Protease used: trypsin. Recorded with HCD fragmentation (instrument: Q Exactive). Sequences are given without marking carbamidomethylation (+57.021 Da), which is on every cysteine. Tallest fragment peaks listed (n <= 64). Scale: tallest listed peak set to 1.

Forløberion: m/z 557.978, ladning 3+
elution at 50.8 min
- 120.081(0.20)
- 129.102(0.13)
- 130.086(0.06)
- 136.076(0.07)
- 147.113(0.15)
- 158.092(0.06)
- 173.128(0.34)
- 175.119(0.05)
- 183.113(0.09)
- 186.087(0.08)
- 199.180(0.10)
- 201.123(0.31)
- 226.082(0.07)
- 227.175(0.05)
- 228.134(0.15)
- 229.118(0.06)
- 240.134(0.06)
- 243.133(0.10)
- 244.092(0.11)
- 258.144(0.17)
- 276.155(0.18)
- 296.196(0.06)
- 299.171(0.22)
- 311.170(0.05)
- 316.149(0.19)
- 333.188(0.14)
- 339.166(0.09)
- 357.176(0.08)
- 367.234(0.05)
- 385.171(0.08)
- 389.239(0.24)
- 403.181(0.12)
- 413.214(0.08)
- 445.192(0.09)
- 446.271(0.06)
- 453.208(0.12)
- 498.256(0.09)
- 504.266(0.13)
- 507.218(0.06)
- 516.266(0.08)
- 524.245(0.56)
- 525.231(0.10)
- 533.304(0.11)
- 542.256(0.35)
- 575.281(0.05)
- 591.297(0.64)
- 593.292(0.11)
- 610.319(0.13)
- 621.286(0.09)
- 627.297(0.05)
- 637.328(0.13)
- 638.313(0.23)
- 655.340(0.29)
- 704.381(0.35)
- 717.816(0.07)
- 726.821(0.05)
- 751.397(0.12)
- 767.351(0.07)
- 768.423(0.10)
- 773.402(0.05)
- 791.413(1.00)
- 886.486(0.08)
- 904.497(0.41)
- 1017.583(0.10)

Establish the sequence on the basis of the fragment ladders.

Taking the precursor at m/z 557.978 with its charge of 3+, we get a neutral mass of 1670.912 Da.

y series from the C-terminal end, starting value H2O + H+ (19.018):
y1 147.113: +128.095 = K
y2 276.155: +129.042 = E
y3 389.239: +113.084 = L/I
y4 504.266: +115.027 = D
y5 591.297: +87.031 = S
y6 704.381: +113.084 = L/I
y7 791.413: +87.032 = S
y8 904.497: +113.084 = L/I
y9 1017.583: +113.086 = L/I
MH+ - last y ion: 654.34 = an open gap

b ladder (N-terminus first), start = proton (1.007):
b2 244.092: +243.085 = maybe D + Q, or E + N, or G + W; order not shown
b3 357.176: +113.084 = L/I
b5 542.256: +185.080 = maybe A + N, or G + Q; order not shown
b6 655.340: +113.084 = L/I
b7 768.423: +113.083 = L/I

What the steps support is [gap 243.085]L[gap 185.080]LLLSLSDLEK; they leave the rest open. L is written for L/I.

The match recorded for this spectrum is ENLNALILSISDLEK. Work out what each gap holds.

The gap of 243.085 is EN, calculated 243.086.
The gap of 185.080 is NA, calculated 185.080.
The peptide's calculated mass is 1670.909 Da.

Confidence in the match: very high, 99%
Peak assignments:
129.102	y1-H2O
130.086	y1-NH3
147.113	y1
158.092	int NA-CO
173.128	int LS-CO
183.113	int LS-H2O
186.087	int NA
199.180	int LI-CO
201.123	int LS
226.082	b2-H2O
227.175	int LI
228.134	int NL
229.118	int DL
243.133	int LE
244.092	b2
258.144	y2-H2O
276.155	y2
299.171	int LNA
316.149	int ISD
339.166	b3-H2O
357.176	b3
389.239	y3
403.181	int SISD
413.214	int NLNA
445.192	int SDLE
453.208	b4-H2O
504.266	y4
524.245	b5-H2O
525.231	b5-NH3
542.256	b5
591.297	y5
637.328	b6-H2O
638.313	b6-NH3
655.340	b6
704.381	y6
751.397	b7-NH3
768.423	b7
773.402	y7-H2O
791.413	y7
886.486	y8-H2O
904.497	y8
1017.583	y9